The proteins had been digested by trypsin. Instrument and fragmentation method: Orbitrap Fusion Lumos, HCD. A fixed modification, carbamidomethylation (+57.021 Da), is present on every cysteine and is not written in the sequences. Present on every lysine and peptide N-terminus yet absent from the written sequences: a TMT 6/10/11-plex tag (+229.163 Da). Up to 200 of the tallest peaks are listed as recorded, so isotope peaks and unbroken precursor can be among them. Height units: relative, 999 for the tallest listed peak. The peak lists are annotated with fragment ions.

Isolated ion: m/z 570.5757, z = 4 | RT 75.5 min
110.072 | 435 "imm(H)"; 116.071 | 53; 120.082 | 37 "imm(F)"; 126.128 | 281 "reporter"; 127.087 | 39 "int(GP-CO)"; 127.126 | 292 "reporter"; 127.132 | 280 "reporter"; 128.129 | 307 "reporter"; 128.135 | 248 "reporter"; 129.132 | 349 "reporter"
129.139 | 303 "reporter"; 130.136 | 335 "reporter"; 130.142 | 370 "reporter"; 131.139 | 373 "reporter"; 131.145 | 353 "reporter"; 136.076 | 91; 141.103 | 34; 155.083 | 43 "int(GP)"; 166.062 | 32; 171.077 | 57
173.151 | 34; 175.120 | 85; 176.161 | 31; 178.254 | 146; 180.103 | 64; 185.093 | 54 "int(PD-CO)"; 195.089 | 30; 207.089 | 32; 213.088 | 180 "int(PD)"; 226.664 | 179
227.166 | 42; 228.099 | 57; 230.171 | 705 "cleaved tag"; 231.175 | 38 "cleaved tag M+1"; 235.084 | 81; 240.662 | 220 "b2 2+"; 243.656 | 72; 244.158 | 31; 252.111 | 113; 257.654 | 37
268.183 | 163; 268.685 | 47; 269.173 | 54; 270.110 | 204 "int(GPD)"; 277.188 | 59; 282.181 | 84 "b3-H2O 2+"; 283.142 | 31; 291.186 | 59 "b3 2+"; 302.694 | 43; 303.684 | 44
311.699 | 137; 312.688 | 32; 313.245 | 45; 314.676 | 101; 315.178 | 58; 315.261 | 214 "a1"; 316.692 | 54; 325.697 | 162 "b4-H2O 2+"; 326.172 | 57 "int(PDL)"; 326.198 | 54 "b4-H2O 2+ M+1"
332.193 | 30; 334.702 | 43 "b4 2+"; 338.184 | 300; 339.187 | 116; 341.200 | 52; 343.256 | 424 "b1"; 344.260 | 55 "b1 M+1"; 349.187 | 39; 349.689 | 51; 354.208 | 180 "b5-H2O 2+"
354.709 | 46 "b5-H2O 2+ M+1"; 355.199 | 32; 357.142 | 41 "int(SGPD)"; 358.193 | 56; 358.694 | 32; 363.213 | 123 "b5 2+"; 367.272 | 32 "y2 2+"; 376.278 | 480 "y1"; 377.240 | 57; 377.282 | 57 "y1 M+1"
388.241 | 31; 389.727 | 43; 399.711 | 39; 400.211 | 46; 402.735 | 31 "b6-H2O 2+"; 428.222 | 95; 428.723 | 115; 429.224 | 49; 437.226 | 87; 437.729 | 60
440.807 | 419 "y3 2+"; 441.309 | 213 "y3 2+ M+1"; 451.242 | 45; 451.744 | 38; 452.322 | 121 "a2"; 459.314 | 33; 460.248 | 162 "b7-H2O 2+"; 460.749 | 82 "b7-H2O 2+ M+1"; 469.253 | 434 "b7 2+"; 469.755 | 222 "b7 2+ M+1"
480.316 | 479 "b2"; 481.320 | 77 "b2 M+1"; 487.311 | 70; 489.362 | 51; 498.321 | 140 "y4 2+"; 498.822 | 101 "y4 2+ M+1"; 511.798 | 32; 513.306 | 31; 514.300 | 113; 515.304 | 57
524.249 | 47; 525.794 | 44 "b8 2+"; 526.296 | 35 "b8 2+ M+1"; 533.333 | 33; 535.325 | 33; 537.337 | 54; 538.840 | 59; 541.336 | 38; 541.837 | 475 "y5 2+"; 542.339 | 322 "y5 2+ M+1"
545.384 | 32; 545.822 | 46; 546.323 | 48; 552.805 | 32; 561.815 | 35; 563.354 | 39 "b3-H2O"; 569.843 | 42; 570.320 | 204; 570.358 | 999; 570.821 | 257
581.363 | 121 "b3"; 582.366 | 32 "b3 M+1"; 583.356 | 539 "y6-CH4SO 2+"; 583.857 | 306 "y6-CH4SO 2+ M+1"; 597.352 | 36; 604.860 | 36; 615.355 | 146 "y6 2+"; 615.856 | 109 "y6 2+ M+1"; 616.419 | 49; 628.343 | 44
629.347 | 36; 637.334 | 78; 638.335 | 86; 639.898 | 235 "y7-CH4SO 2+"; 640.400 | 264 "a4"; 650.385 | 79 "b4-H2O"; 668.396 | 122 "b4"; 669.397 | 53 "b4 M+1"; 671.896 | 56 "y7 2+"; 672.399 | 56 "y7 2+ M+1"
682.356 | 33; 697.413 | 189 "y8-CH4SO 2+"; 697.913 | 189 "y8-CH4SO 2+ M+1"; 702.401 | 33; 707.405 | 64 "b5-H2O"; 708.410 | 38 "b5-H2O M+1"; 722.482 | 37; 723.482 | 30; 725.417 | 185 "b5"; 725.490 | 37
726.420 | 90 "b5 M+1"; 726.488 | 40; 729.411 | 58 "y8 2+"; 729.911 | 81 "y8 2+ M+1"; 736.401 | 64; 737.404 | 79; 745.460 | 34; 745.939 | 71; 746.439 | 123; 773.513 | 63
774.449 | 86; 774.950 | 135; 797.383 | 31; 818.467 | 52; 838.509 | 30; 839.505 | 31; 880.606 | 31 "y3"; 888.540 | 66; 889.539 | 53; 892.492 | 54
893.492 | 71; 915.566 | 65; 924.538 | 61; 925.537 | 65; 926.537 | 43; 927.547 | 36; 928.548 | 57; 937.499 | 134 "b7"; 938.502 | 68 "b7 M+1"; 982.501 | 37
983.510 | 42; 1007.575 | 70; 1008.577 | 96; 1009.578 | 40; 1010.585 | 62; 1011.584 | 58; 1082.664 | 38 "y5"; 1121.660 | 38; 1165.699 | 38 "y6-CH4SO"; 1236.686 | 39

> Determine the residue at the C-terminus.
Lysine (K).

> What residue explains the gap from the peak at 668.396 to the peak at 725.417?
The gap amounts to 57.021; the matching residue is glycine (G) at residue mass 57.021.

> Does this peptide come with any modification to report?
Yes, the peptide is modified: oxidation on M9.

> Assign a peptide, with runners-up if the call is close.
IHTSGPDLM[Oxidation]SDFKK
Posterior probability: 0.99

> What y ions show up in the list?
y1, y2, y3, y4, y5, y6, y7 and y8.

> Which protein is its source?
FAD-dependent pyridine nucleotide-disulphide oxidoreductase (Dhaf_0851, B8FX28), residues 55 to 68.

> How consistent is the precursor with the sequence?
Calculation gives m/z 570.5723, hence an error of +6.0 ppm.

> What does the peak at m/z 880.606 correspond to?
The peak at m/z 880.606 comes from y3, that is, the last 3 residues (FKK), charge 1+.